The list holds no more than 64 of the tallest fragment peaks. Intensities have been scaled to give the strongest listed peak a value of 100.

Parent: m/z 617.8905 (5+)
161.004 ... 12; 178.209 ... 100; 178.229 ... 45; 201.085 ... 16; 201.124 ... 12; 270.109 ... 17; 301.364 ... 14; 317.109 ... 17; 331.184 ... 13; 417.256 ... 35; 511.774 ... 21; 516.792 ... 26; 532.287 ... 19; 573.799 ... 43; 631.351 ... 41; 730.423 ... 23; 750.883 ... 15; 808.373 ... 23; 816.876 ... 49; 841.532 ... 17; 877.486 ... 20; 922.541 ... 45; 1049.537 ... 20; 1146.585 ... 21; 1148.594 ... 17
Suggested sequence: SNDLFPVHHLDNNEFC[+57.0215]PGDFVVDK[+114.0429]R (90%)
Chemical formula: C135H197N39O43S; Theoretical neutral mass: 3084.4148 Da; Precursor error: +0.4 ppm; Backbone bonds with an ion: 9 of 24; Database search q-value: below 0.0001; From protein: (E3-independent) E2 ubiquitin-conjugating enzyme (UBE2O, Q9C0C9); Location: 570-594; Species: Homo sapiens; Observed mass: 3084.416 Da
Annotated peaks: PGD internal (270.109); b3 (317.109); y2 (417.256); y3 (532.287); y9 2+ (573.799); y4 (631.351); y5 (730.423); b14 2+ (816.876); y6 (877.486); y8 (1049.537); y9 (1146.585)

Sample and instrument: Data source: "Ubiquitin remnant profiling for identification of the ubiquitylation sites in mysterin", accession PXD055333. Source organism: Homo sapiens. Experimental condition: strain: HEK293T; material: cells; genotype: mysterin ATPase mutant (K2426A/K2775A) overexpression; extract: K-ε-GG ubiquitin remnant peptide enrichment. The protein sample was treated with trypsin for digestion. The instrument in this experiment was Orbitrap Fusion Lumos; ions were fragmented by HCD.